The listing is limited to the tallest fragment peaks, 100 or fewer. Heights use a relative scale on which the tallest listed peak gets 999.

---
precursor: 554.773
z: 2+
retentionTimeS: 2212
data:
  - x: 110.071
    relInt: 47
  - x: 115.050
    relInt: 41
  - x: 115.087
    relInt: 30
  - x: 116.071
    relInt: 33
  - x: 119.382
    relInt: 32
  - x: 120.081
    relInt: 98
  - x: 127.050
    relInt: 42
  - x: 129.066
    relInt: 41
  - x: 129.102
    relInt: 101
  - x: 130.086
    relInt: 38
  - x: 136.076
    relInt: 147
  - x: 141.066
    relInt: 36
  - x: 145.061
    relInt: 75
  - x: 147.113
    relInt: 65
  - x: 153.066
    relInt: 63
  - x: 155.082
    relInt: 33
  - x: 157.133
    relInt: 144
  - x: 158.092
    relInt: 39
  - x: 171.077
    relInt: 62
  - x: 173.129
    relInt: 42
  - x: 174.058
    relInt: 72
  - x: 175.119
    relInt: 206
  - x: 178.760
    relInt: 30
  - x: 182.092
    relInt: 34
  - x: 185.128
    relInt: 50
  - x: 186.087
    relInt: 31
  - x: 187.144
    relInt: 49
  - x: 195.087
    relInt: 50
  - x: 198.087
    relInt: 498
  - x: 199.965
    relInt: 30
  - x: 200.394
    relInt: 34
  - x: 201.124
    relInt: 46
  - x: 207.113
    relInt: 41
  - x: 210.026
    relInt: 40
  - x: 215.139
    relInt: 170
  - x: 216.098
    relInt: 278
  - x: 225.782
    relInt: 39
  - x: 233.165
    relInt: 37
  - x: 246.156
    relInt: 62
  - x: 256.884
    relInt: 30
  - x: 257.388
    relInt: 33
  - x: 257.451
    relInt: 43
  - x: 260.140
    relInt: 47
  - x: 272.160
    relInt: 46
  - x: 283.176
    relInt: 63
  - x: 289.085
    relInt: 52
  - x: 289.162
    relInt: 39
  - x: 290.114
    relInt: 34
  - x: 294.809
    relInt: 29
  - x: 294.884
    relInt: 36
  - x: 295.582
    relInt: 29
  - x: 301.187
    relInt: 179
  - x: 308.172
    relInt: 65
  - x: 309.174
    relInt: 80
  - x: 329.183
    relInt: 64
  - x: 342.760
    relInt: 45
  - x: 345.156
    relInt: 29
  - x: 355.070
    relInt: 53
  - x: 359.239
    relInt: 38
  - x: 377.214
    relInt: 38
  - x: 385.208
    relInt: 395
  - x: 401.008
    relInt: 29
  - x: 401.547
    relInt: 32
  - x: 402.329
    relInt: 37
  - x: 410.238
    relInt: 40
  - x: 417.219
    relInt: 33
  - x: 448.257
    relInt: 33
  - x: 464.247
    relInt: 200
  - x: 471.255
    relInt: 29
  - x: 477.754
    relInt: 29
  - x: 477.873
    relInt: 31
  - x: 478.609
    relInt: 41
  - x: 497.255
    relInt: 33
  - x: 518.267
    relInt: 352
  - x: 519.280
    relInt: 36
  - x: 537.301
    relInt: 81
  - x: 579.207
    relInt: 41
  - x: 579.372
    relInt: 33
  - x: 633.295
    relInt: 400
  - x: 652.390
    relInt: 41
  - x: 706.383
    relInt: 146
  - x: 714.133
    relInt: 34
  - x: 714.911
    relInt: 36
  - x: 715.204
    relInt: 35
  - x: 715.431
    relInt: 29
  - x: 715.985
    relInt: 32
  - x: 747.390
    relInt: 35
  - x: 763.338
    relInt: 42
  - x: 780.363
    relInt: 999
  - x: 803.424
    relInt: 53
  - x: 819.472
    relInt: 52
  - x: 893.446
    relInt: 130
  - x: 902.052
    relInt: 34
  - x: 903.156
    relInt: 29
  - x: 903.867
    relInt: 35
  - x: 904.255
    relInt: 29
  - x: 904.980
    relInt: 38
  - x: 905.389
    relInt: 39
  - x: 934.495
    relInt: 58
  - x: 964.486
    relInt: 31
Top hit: GSAIFDTQNR, firm, 99%
Modifications: none; Bonds covered: 8 of 9; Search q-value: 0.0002; Protein: Acetylornithine aminotransferase (A0A0F7STN9); Taxon: Phaffia rhodozyma; Precursor neutral mass: 1107.531 Da; Order not shown by the fragments: G1-S2
Identified fragments: 780.363 = y6+ | 198.087 = b3-H2O+ | 633.295 = y5+ | 518.267 = y4+ | 216.098 = b3+ | 175.119 = y1+ | 301.187 = a4+ | 157.133 = int AI-CO | 893.446 = y7+ | 120.081 = imm(F) | 145.061 = b2+ | 329.183 = b4+ | 185.128 = int AI | 272.160 = int SAI | 127.050 = b2-H2O+ | 763.338 = y6-NH3+ | 158.092 = y1-NH3+ | 289.162 = y2+ | 417.219 = y3+ | 964.486 = y8+

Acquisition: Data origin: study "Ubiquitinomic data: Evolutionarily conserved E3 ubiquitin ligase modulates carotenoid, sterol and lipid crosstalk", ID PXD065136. The sample originates from Phaffia rhodozyma. Recorded for this sample: strain: CBS 6938; genotype: wild type; material: cells; time: 12 h culture; extract: K-ε-GG ubiquitin remnant peptide enrichment. The proteins had been digested by trypsin. Spectra from Q Exactive HF-X, fragmentation method HCD.